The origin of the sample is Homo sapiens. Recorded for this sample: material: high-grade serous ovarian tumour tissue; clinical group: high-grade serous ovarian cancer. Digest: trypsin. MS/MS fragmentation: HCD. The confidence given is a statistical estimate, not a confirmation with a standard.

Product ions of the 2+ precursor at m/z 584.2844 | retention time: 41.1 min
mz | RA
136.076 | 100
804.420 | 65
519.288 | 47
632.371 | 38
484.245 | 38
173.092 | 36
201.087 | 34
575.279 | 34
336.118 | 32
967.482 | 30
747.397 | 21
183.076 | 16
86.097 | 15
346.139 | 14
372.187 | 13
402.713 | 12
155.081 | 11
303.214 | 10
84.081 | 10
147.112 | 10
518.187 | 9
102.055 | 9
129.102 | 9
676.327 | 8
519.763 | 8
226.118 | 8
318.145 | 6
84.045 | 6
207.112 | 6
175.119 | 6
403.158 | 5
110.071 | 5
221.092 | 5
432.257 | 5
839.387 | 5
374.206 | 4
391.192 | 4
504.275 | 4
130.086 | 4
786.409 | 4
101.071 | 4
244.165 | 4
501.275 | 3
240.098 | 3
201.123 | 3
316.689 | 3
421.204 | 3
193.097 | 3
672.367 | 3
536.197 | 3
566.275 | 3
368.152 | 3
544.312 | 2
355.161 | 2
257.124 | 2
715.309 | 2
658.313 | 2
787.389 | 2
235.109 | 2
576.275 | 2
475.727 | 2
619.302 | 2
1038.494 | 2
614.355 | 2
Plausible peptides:
1. EAYGDISERK | 99%
Modified residues: none
Calculated mass: 1166.5568 Da
Error: -2.2 ppm
Share of listed intensity explained: 86%
Bonds covered: 9 of 9
Measured neutral mass: 1166.554 Da
Order not fixed by the main ion series: none
Marked peaks: 136.076 [imm. Y]; 804.420 [y7+]; 519.288 [y4+]; 632.371 [y5+]; 484.245 [y8++]; 173.092 [a2+]; 201.087 [b2+]; 575.279 [precursor-H2O++]; 336.118 [internal YGD]; 967.482 [y8+]; 747.397 [y6+]; 183.076 [b2-H2O+]; 86.097 [imm. L/I]; 346.139 [b3-H2O+]; 402.713 [y7++]; 303.214 [y2+]; 84.081 [imm. K-NH3]; 147.112 [y1+]; 518.187 [b5-H2O+]; 102.055 [a1+]; 129.102 [y1-H2O+]; 519.763 [y9++]; 84.045 [imm. E-H2O]; 207.112 [internal AY-CO]; 403.158 [b4-H2O+]; 221.092 [internal YG]; 432.257 [y3+]; 374.206 [y6++]; 130.086 [y1-NH3+]; 786.409 [y7-H2O+]; 501.275 [y4-H2O+]; 201.123 [internal IS]; 316.689 [y5++]; 193.097 [internal YG-CO]; 536.197 [b5+]; 787.389 [y7-NH3+]; 235.109 [internal AY]; 475.727 [y8-NH3++]; 614.355 [y5-H2O+]